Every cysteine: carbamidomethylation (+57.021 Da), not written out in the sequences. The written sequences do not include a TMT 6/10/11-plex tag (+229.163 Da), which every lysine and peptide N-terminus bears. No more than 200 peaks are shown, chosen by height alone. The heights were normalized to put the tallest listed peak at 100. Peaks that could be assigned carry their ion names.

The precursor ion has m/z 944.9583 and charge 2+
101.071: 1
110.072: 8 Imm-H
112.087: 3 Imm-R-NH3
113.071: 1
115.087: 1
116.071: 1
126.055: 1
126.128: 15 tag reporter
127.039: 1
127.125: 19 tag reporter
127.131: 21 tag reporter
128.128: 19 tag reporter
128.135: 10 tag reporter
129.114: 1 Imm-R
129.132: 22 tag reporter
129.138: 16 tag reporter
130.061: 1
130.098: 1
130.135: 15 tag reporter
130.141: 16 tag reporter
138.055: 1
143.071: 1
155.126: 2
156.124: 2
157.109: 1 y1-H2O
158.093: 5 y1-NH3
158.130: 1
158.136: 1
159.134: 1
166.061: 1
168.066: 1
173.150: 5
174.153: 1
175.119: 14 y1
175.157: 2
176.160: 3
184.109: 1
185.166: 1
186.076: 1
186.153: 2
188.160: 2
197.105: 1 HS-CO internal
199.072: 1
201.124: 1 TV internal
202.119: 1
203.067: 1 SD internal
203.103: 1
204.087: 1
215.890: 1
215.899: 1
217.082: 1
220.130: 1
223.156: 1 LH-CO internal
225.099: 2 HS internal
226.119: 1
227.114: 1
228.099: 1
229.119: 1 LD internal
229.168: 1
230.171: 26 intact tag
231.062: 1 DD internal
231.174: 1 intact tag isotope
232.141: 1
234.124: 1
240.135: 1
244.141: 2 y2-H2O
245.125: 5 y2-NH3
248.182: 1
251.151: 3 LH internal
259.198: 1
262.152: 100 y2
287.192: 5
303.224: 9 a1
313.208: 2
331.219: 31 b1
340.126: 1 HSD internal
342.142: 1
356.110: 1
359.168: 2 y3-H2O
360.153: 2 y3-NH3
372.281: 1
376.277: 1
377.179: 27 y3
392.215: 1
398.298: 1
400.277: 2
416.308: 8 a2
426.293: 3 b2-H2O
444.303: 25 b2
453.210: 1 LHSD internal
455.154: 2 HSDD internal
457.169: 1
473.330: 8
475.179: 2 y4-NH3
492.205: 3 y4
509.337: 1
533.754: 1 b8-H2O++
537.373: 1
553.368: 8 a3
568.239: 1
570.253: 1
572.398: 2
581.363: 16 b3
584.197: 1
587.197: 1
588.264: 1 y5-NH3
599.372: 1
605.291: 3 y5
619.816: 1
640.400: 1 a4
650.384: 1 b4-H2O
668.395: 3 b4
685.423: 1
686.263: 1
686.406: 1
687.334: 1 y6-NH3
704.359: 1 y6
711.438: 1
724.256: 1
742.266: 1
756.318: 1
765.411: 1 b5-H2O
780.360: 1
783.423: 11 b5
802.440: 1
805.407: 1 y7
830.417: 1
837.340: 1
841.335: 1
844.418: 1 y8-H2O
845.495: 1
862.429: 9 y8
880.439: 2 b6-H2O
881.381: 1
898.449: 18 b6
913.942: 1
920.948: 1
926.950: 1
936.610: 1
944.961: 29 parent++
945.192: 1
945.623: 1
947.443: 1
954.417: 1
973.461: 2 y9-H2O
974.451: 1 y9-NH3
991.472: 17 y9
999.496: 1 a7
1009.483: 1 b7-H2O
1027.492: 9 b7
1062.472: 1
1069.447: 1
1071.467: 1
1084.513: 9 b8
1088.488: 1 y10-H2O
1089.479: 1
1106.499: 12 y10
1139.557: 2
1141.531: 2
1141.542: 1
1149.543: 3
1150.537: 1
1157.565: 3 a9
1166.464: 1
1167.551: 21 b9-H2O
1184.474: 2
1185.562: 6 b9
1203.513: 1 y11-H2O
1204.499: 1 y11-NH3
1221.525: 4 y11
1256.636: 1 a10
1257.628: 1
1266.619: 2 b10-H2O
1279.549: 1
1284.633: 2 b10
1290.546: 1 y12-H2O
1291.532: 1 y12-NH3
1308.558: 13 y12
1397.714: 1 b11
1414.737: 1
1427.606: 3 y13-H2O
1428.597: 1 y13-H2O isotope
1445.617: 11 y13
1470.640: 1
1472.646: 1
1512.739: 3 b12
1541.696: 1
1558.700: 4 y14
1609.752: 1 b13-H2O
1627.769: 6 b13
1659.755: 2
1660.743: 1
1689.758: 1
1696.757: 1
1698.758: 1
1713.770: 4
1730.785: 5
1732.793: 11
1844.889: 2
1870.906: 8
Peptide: TLHSDDEGTVLDDSR
Match confidence: secure, 99%
Elemental formula: C74[13C]4H126N21[15N]O32
Monoisotopic mass: 1887.9013 Da
Error: +0.4 ppm
Organism: Homo sapiens
Precursor neutral mass: 1887.902 Da

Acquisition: Taxonomy: Homo sapiens. Conditions of this sample: strain: iPSC line with NKX2-1 GFP and SFTPC tdTomato reporters; material: iPSC-derived alveolar epithelial type 2 cells; genotype: doxycycline-inducible KRAS G12D in AAVS1; extract: whole proteome; tmt mix: doxycycline vs vehicle. Protein cleavage by trypsin. MS used: Q Exactive HF-X. These are deconvoluted peaks, so an ion of higher charge, the precursor included, can appear at its 1+ m/z.